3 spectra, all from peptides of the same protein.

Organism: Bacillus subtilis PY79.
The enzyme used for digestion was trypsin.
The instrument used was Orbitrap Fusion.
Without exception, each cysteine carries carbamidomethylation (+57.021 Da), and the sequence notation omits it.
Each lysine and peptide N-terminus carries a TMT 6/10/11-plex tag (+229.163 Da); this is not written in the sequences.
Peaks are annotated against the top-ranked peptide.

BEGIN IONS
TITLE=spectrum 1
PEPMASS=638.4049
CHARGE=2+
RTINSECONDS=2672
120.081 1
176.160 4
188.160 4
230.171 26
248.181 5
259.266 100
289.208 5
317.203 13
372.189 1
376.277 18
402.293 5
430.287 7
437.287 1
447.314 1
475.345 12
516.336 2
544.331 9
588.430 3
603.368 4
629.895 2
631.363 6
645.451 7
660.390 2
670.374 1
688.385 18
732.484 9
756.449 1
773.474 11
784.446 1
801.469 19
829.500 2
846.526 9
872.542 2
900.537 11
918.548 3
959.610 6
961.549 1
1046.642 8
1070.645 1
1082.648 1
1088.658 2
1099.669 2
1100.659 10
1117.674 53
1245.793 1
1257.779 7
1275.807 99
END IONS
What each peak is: 376.277: y1; 475.345: y2; 588.430: y3; 645.451: y4; 732.484: y5; 846.526: y6; 959.610: y7; 317.203: b1; 430.287: b2; 544.331: b3; 631.363: b4; 688.385: b5; 801.469: b6; 900.537: b7; 829.500: y6-17; 670.374: b5-18; 784.446: b6-17; 289.208: a1; 402.293: a2; 516.336: a3; 603.368: a4; 660.390: a5; 773.474: a6; 872.542: a7; 629.895: p-17^2; 1275.807: p; 372.189: internal-LNSG; 230.171: intact tag
What it could be:
* SLNSGIVK (99%)

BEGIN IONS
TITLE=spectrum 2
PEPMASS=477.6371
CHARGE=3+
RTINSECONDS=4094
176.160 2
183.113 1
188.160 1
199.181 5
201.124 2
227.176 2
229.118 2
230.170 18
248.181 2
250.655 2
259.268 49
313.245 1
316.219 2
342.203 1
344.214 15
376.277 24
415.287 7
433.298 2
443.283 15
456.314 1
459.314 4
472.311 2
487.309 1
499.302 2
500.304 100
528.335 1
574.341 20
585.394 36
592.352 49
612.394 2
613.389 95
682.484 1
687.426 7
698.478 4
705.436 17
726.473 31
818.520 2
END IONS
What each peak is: 376.277: y1; 592.352: y3; 705.436: y4; 818.520: y5; 344.214: b1; 443.283: b2; 500.304: b3; 613.389: b4; 726.473: b5; 459.314: y2-18; 574.341: y3-18; 687.426: y4-18; 316.219: a1; 415.287: a2; 472.311: a3; 585.394: a4; 698.478: a5; 199.181: internal-IL-28; 201.124: internal-LD-28; 227.176: internal-IL; 229.118: internal-LD; 342.203: internal-LLD; 230.170: intact tag
What it could be:
* NVGILLDTK (99%)

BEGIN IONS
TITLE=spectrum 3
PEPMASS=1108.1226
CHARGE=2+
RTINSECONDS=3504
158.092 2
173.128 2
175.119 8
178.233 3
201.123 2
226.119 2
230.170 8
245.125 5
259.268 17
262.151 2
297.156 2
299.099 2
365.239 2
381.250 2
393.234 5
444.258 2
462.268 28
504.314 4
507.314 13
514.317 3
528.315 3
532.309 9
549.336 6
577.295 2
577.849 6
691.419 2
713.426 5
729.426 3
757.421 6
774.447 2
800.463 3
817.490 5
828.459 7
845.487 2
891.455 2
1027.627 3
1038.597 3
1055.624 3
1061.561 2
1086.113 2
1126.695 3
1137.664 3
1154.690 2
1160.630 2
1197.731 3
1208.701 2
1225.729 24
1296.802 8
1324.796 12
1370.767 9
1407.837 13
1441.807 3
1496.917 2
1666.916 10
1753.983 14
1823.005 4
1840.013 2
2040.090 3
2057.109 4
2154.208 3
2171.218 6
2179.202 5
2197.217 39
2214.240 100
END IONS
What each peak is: 175.119: y1; 262.151: y2; 462.268: y4; 577.295: y5; 891.455: y8; 1061.561: y10; 1160.630: y11; 1370.767: y13; 1441.807: y14; 1666.916: y16; 1823.005: y17; 393.234: b1; 549.336: b2; 774.447: b4; 845.487: b5; 1055.624: b7; 1154.690: b8; 1225.729: b9; 1324.796: b10; 713.426: b11^2; 1753.983: b14; 158.092: y1-17; 245.125: y2-17; 444.258: y4-18; 532.309: b2-17; 757.421: b4-17; 828.459: b5-17; 1038.597: b7-17; 1137.664: b8-17; 1208.701: b9-17; 1407.837: b11-18; 365.239: a1; 817.490: a5; 1027.627: a7; 1126.695: a8; 1197.731: a9; 1296.802: a10; 173.128: internal-VT-28; 201.123: internal-VT; 226.119: internal-PQ; 297.156: internal-PQA; 381.250: internal-APIV; 230.170: intact tag
What it could be:
* YRPQAPIVAVTVNDSISR (99%)

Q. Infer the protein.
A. Pyruvate kinase (pyk, P80885).

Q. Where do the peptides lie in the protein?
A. NVGILLDTK (60-68), YRPQAPIVAVTVNDSISR (392-409), SLNSGIVK (439-446).

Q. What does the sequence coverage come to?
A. 35 out of 585 residues (6%).